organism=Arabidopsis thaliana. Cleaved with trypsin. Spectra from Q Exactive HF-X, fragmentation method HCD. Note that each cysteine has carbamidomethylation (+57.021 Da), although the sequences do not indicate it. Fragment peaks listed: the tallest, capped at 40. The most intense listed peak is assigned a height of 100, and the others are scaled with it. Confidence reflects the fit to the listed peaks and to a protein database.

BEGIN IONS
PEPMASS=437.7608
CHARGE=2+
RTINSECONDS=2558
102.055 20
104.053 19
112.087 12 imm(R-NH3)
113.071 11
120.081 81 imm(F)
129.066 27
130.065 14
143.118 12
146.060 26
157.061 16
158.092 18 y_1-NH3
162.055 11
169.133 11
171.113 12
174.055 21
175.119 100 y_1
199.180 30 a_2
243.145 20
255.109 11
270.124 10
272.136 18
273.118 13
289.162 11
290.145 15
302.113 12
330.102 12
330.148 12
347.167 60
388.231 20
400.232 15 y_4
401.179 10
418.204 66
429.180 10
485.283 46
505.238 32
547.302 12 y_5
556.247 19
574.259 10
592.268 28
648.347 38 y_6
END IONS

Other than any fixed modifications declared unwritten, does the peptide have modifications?
None to report.

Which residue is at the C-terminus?
Arginine, R.

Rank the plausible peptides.
LLTFAGPR [high]

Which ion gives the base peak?
m/z 175.119 is identified as y_1, representing the last residue (R), charge 1+.